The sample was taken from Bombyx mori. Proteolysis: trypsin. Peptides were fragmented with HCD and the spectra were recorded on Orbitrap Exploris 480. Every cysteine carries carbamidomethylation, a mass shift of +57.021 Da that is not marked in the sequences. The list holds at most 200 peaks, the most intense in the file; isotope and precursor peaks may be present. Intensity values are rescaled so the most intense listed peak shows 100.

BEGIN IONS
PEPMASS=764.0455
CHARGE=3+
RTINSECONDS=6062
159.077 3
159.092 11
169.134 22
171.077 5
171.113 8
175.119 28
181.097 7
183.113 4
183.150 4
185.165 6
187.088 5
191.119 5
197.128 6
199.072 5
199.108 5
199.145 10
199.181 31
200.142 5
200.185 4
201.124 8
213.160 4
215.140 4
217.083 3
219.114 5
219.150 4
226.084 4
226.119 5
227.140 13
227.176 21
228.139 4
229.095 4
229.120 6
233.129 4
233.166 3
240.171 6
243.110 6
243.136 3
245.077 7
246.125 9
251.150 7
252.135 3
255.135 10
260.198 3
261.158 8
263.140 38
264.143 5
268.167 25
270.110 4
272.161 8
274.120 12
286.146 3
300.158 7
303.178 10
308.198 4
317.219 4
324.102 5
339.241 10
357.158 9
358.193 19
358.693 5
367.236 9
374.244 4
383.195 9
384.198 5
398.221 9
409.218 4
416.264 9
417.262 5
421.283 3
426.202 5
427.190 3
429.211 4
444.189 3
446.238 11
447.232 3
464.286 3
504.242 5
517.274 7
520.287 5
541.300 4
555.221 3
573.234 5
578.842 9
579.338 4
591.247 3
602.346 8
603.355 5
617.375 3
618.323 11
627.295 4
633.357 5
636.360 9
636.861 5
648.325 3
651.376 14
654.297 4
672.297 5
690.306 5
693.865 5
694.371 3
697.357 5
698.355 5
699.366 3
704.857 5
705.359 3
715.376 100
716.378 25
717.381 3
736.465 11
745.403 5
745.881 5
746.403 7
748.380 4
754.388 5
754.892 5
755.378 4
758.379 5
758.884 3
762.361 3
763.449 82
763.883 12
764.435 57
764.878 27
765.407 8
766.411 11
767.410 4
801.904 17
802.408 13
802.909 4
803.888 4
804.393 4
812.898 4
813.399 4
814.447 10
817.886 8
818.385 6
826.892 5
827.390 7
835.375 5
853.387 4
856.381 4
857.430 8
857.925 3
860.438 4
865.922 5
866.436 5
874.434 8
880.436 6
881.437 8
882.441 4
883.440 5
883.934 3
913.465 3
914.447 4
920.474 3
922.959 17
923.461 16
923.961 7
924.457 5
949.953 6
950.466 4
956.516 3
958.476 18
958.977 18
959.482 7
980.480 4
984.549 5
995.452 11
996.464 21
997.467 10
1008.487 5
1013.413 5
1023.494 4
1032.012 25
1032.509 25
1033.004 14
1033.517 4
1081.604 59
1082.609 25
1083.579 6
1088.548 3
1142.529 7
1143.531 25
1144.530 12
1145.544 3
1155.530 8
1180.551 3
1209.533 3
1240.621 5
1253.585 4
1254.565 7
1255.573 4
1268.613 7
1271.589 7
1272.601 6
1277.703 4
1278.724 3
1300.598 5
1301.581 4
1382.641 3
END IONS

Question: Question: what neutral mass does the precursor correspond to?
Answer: Applying (m/z − 1.00728) × 3 yields 2289.115 Da.

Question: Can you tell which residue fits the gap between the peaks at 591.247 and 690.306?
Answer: Measured gap 99.059 versus residue mass 99.068: a match to valine (V).

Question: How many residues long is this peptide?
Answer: 21 amino acid residues.

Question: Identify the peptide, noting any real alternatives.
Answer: SWSTEVYCPVPGLVPTAPSSR (near certain)

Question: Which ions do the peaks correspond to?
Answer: {"175.119": "y1+", "446.238": "y4+", "517.274": "y5+", "618.323": "y6+", "715.376": "y7+", "358.193": "y7++", "814.447": "y8+", "984.549": "y10+", "1081.604": "y11+", "541.300": "y11++", "274.120": "b2+", "591.247": "b5+", "690.306": "b6+", "1013.413": "b8+", "1209.533": "b10+", "429.211": "y4-NH3+", "697.357": "y7-H2O+", "698.355": "y7-NH3+", "444.189": "b4-H2O+", "573.234": "b5-H2O+", "672.297": "b6-H2O+", "835.375": "b7-H2O+", "246.125": "a2+", "758.379": "prec-NH3+++", "268.167": "internal PGL", "357.158": "internal CPV", "367.236": "internal VPGL", "464.286": "internal PVPGL", "159.092": "W immonium", "358.693": "y7++ 13C", "716.378": "y7+ 13C", "717.381": "y7+ 13C2", "1082.609": "y11+ 13C"}

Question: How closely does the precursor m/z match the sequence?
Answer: The calculated m/z is 764.0439, so the error is +2.1 ppm.

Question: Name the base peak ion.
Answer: For m/z 715.376, the assignment is y7+: the last 7 residues (PTAPSSR), charge 1+.

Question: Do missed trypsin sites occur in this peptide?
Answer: Count: 0.